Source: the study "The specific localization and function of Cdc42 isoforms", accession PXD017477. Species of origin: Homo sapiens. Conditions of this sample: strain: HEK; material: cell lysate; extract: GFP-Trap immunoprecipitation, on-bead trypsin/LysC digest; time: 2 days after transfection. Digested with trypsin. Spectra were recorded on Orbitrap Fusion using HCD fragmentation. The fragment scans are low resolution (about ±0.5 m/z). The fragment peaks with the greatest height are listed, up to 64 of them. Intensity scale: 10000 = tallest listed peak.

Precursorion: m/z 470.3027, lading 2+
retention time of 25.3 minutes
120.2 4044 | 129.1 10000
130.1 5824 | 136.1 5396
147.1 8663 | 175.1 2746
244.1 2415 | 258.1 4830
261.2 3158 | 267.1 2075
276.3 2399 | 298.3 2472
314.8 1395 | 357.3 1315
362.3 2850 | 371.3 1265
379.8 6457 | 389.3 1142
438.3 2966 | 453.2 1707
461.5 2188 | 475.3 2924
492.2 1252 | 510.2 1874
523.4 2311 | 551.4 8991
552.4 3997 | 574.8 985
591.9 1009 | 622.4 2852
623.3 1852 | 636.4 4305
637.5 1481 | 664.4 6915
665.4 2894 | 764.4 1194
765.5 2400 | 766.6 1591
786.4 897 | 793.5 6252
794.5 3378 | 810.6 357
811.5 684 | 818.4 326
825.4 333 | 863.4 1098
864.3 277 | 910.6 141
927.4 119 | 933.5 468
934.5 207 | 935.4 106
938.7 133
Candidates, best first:
1) RLPALLEK: 75%
2) KFIYKIK: 15%
The fragments do not clearly separate these candidates.
Precursor neutral mass: 938.591 Da
Peak identities, assuming the first:
* 129.1 = a1
* 147.1 = y1
* 258.1 = y2-H2O
* 276.3 = y2
* 389.3 = y3
* 438.3 = b4
* 461.5 = precursor-H2O 2+
* 523.4 = a5
* 551.4 = b5
* 552.4 = b5 M+1
* 664.4 = b6
* 665.4 = b6 M+1
* 765.5 = y7-H2O or a7
* 793.5 = b7
* 794.5 = b7 M+1